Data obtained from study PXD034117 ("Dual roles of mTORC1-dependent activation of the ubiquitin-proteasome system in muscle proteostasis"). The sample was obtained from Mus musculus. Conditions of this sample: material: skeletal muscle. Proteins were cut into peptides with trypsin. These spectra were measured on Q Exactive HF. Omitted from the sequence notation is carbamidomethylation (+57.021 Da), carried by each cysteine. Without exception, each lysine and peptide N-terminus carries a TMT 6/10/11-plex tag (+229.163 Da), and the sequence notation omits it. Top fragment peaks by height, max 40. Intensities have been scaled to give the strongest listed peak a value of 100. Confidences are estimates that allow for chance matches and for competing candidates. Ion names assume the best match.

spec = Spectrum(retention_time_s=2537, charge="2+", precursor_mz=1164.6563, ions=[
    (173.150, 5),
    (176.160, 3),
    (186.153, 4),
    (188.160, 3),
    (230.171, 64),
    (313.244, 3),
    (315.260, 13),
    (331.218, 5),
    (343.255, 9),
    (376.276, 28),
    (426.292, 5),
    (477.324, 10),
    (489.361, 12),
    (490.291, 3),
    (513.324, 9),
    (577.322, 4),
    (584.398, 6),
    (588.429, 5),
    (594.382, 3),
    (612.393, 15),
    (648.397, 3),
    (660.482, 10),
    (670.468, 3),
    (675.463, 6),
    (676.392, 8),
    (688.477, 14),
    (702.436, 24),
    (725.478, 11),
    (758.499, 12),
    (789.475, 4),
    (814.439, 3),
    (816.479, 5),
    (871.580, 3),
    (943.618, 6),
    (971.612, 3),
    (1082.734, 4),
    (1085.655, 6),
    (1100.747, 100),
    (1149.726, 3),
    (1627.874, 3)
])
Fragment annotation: 376.276 (y1) | 477.324 (y2) | 702.436 (y4) | 816.479 (y5) | 331.218 (b1) | 688.477 (b2) | 971.612 (b4) | 1085.655 (b5) | 670.468 (b2-18) | 660.482 (a2) | 943.618 (a4) | 230.171 (intact tag)
Sequence: TKPWNYTYNPQTK (confident, 99%)
PTMs: only the fixed ones
Elemental formula: C100[13C]12H169N22[15N]3O28
Calculated monoisotopic mass: 2327.2883 Da
Bond coverage: 8 of 12
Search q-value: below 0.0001
Source protein: Glycogenin-1 (Gyg1, Q9R062)
Taxon: Mus musculus